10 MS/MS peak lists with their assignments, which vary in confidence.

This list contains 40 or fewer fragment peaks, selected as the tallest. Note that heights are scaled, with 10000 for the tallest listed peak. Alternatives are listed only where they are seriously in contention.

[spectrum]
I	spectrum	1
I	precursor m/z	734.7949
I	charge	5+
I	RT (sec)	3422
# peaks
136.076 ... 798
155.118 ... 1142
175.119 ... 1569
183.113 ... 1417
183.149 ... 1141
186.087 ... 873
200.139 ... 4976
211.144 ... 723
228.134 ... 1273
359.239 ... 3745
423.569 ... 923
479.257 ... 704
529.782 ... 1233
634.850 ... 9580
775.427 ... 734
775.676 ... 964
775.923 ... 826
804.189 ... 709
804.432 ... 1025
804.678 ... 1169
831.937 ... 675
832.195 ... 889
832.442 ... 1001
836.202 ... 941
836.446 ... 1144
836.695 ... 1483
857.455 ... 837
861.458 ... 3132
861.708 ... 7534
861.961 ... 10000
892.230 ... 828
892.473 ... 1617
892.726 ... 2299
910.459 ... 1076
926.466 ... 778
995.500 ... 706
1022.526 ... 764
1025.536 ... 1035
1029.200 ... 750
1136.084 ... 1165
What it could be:
1. NLTQDEMQRMSTRVLLATLSIPITPERTDIAR - tentative
Observed mass: 3668.938 Da
Peak annotations:
mz,ion
175.119,y(1) +R
359.239,y(3) +IA
479.257,y(8)++
529.782,y(9)++ +T
634.850,y(11)++ +PI
423.569,y(11)+++
228.134,b(2) +NL
1136.084,b(20)-H2O++
200.139,a(2)

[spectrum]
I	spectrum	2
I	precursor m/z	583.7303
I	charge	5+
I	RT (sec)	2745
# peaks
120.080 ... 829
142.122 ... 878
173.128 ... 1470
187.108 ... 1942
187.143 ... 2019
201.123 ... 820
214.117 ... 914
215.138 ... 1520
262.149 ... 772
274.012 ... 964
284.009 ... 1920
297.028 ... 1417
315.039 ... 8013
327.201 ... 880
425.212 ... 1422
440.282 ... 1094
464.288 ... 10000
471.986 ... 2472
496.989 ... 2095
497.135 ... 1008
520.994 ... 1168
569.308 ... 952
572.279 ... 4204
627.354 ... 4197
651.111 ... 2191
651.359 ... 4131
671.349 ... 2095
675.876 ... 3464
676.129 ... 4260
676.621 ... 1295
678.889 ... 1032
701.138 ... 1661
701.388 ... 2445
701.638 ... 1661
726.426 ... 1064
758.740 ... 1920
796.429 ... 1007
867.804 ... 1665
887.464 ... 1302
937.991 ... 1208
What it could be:
1. ITVTIIHEKGSELHWKDVRELVVGR - fairly confident
Mods: none; Precursor error: -1.3 ppm; Matched intensity: 22%; Source protein: Kinesin-like protein KIF1B (KIF1B, O60333); Location: 1294-1318; Observed mass: 2913.615 Da
Peak annotations:
mz,ion
464.288,y(8)++
678.889,y(11)++ +WKD
758.740,y(19)+++
796.429,y(20)+++ +I
867.804,y(22)+++ +TI
215.138,b(2) +IT
187.143,a(2)

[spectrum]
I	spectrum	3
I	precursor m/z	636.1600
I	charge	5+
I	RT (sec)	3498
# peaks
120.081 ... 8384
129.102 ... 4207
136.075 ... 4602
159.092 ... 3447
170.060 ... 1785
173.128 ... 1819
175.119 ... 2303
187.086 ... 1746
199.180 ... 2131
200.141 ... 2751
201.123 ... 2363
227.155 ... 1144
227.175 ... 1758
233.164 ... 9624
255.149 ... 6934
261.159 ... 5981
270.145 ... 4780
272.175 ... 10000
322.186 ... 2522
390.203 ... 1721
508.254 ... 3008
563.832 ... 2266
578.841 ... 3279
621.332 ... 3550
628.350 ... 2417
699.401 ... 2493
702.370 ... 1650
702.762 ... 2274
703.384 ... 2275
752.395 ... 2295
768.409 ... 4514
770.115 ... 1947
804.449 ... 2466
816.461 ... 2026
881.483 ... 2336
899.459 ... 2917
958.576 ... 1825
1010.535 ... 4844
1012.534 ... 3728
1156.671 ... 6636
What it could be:
1. IAN(+0.98)LQTDLSDGLRLIALLEVLSQKKMHR - doubtful
2. IANLQ(+0.98)TDLSDGLRLIALLEVLSQKKMHR - doubtful
3. IANLQTDLSDGLRLIALLEVLSQKKMHR via the M+1 peak - doubtful
Observed mass: 3175.764 Da
Peak annotations for the leading candidate:
mz,ion
175.119,y(1) +R
699.401,y(5)
563.832,y(9)++
628.350,y(10)++ +E
804.449,b(15)-NH3++

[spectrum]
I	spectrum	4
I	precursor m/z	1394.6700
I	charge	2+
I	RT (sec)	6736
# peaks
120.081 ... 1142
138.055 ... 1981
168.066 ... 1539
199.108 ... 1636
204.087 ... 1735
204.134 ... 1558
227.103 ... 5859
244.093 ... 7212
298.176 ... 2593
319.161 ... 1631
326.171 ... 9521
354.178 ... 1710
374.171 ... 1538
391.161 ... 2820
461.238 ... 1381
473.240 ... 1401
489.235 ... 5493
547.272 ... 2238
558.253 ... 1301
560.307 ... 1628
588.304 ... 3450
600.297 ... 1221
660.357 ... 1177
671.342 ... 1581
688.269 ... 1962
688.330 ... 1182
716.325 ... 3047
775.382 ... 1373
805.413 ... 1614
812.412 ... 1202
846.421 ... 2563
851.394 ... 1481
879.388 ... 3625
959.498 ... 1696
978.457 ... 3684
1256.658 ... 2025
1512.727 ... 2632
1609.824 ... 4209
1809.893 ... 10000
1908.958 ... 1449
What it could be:
1. DQFPEVYVPTVFENYIADIEVDGK via the M+1 peak - fairly confident
Mods: none; Matched intensity: 78%; Source protein: Rho-related GTP-binding protein RhoC (RHOC, P08134); Location: 28-51; Observed mass: 2787.325 Da (M+1 peak)
Peak annotations:
mz,ion
204.134,y(2) +GK
319.161,y(3) +D
547.272,y(5) +EV
660.357,y(6) +I
775.382,y(7) +D
846.421,y(8) +A
959.498,y(9) +I
1512.727,y(13)
1809.893,y(16) +PTV
1908.958,y(17) +V
244.093,b(2) +DQ
391.161,b(3) +F
716.325,b(6) +PEV
879.388,b(7) +Y
978.457,b(8) +V
688.330,a(6)
851.394,a(7)
199.108,internal PT
227.103,internal PE
298.176,internal VPT
326.171,internal PEV
374.171,internal FPE
461.238,internal YVPT
473.240,internal FPEV
489.235,internal PEVY
588.304,internal PEVYV
120.081,imm F

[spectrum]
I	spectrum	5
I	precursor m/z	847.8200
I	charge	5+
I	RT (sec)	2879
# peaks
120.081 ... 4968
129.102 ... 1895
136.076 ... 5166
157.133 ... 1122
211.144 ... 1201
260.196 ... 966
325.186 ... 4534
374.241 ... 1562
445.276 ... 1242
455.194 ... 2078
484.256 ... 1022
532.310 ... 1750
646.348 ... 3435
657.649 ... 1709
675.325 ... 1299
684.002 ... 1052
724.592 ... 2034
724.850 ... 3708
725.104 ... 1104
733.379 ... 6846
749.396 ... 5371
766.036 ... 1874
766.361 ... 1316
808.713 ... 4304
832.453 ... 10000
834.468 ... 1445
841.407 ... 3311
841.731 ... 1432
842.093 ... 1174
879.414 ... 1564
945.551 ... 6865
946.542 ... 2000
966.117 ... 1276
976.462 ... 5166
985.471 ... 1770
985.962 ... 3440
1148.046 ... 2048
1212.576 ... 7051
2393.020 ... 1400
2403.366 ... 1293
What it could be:
1. AIDDEEDRFHGVRLQTSPPMEPLNFGSSYIVSNSANLK via the M+1 peak - fairly confident
Mods: none; Matched intensity: 59%; Source protein: Caspase recruitment domain-containing protein 8 (CARD8, Q9Y2G2); Location: 346-383; Observed mass: 4234.064 Da (M+1 peak)
Peak annotations:
mz,ion
260.196,y(2) +LK
374.241,y(3) +N
445.276,y(4) +A
532.310,y(5) +S
646.348,y(6) +N
733.379,y(7) +S
832.453,y(8) +V
985.471,b(17)++
1148.046,b(20)++ +PPM
1212.576,b(21)++ +E
808.713,b(21)+++
129.102,y(1)-H2O
976.462,b(17)-H2O++
157.133,a(2)
211.144,internal PL
325.186,internal PLN
455.194,internal PPME
120.081,imm F
136.076,imm Y

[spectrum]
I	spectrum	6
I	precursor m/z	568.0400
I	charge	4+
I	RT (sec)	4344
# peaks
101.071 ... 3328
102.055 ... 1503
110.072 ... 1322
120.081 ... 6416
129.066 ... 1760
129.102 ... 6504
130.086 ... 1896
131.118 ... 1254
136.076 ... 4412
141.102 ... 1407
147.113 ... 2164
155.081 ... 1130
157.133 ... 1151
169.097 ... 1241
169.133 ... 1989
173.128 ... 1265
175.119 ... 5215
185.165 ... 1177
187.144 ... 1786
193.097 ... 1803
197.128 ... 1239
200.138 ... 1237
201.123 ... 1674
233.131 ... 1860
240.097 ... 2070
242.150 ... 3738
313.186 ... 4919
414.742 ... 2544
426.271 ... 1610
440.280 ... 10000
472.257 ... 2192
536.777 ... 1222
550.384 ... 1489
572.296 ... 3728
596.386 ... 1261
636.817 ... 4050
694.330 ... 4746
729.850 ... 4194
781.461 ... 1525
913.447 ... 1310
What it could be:
1. IQALQQQADEAEDRAQGLQR via the M+1 peak - fairly confident
Mods: none; Matched intensity: 41%; Source protein: Tropomyosin alpha-4 chain (TPM4, P67936); Location: 14-33; Observed mass: 2268.131 Da (M+1 peak)
Peak annotations:
mz,ion
175.119,y(1) +R
414.742,y(7)++
472.257,y(8)++ +D
536.777,y(9)++ +E
572.296,y(10)++ +A
636.817,y(11)++ +E
694.330,y(12)++ +D
729.850,y(13)++ +A
242.150,b(2) +IQ
313.186,b(3) +A
426.271,b(4) +L
101.071,imm Q
102.055,imm E

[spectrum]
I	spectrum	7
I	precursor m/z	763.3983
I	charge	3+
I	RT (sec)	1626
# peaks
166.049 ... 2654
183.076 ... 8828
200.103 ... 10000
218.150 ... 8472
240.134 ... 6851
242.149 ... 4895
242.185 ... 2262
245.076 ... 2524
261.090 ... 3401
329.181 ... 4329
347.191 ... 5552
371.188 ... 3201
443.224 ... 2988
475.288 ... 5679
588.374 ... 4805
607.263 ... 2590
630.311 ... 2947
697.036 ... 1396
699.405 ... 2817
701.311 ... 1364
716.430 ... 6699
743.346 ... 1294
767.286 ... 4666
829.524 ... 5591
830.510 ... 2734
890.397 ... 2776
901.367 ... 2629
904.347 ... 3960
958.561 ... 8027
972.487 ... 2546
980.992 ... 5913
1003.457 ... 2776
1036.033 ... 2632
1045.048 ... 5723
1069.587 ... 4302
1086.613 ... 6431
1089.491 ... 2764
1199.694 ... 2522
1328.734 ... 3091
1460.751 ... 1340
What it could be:
1. AQKDEEKMEIQEIQLKEAK - confident
Mods: none; Precursor error: +0.0 ppm; Matched intensity: 76%; Source protein: Tropomyosin alpha-1 chain (TPM1, P09493); Location: 134-152; Observed mass: 2287.173 Da
Peak annotations:
mz,ion
218.150,y(2) +AK
347.191,y(3) +E
475.288,y(4) +K
588.374,y(5) +L
716.430,y(6) +Q
829.524,y(7) +I
958.561,y(8) +E
1086.613,y(9) +Q
1199.694,y(10) +I
1328.734,y(11) +E
980.992,y(16)++
1045.048,y(17)++ +K
697.036,y(17)+++
200.103,b(2) +AQ
443.224,b(4) +KD
701.311,b(6) +EE
1089.491,b(9) +KME
1036.033,b(17)++
329.181,y(3)-H2O
699.405,y(6)-NH3
1069.587,y(9)-NH3
972.487,y(16)-NH3++
183.076,b(2)-NH3
242.149,internal IQ
242.185,internal LK
245.076,internal DE
261.090,internal ME

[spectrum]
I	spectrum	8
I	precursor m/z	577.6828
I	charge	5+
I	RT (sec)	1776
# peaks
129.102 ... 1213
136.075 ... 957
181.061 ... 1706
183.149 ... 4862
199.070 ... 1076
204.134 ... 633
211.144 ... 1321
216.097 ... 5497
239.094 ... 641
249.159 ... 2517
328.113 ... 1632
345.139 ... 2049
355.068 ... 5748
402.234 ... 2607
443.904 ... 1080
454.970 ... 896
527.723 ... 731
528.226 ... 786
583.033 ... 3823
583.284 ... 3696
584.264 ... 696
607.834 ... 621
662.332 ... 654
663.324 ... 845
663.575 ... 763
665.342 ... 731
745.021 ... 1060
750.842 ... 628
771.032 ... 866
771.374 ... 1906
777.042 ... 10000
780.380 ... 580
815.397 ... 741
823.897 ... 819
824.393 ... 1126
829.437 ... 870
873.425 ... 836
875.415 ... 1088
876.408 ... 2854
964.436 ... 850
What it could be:
1. SQEPIPDDQKVSDDDKEKGEGALPTGK via the M+1 peak - fairly confident
Mods: none; Matched intensity: 58%; Source protein: Protein LYRIC (MTDH, Q86UE4); Location: 415-441; Observed mass: 2883.378 Da (M+1 peak)
Peak annotations:
mz,ion
204.134,y(2) +GK
402.234,y(4) +PT
829.437,y(9)
607.834,y(12)++ +KEK
443.904,y(13)+++ +D
780.380,y(15)++ +DD
823.897,y(16)++ +S
873.425,y(17)++ +V
777.042,y(22)+++
216.097,b(2) +SQ
345.139,b(3) +E
129.102,y(1)-H2O
249.159,y(5)-H2O++
771.374,y(15)-H2O++
199.070,b(2)-NH3
328.113,b(3)-NH3
183.149,internal PI-CO
211.144,internal PI
584.264,internal PDDQK
824.393,y(16)++ M+1

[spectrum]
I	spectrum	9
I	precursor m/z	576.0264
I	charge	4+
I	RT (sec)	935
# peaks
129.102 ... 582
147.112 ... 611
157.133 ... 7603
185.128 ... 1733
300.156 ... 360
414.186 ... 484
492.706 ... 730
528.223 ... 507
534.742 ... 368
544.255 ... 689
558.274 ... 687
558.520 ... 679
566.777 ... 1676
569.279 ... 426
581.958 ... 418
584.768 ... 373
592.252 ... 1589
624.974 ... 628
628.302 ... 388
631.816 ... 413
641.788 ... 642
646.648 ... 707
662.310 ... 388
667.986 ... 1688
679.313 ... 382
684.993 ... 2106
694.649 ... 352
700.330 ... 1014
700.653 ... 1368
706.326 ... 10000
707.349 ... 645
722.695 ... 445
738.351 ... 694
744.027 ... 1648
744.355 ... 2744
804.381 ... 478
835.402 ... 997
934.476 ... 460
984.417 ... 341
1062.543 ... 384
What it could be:
1. ALDEETRSHEAQVQEM(+15.99)RQK - confident
Mods: oxidation on M16; Precursor error: -2.2 ppm; Matched intensity: 67%; Source protein: Myosin-11 (MYH11, P35749); Location: 1182-1200; Observed mass: 2300.076 Da
Peak annotations:
mz,ion
147.112,y(1) +K
707.349,y(5)
835.402,y(6) +Q
934.476,y(7) +V
1062.543,y(8) +Q
631.816,y(10)++ +EA
700.330,y(11)++ +H
581.958,y(14)+++ +TRS
624.974,y(15)+++ +E
667.986,y(16)+++ +E
706.326,y(17)+++ +D
744.027,y(18)+++ +L
185.128,b(2) +AL
300.156,b(3) +D
584.768,b(10)++
129.102,y(1)-H2O
157.133,a(2)
744.355,y(18)+++ M+1

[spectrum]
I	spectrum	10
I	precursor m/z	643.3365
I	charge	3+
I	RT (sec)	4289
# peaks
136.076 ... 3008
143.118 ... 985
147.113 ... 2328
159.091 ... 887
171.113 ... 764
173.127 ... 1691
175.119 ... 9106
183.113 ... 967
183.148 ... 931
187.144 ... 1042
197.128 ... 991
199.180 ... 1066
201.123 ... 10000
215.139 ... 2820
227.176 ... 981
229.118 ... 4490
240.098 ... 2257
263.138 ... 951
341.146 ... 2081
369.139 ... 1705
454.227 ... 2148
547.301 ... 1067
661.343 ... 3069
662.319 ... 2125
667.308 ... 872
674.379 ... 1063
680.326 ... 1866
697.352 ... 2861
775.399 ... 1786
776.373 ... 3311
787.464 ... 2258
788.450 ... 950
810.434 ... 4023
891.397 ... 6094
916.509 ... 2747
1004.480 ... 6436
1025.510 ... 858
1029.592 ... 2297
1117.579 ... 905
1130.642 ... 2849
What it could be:
1. DLKPENILLDDNMQIR via the M+1 peak - fairly confident
Mods: none; Matched intensity: 59%; Source protein: Phosphorylase b kinase gamma catalytic chain, liver/testis isoform (PHKG2, P15735); Location: 153-168; Observed mass: 1926.988 Da (M+1 peak)
Peak annotations:
mz,ion
175.119,y(1) +R
547.301,y(4) +MQI
661.343,y(5) +N
776.373,y(6) +D
891.397,y(7) +D
1004.480,y(8) +L
229.118,b(2) +DL
697.352,b(6)
810.434,b(7) +I
680.326,b(6)-NH3
201.123,a(2)
199.180,internal IL-CO
227.176,internal IL
341.146,internal PEN
454.227,internal PENI

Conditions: Sample organism: Homo sapiens. Digestion was done with trypsin. Fragmentation: HCD.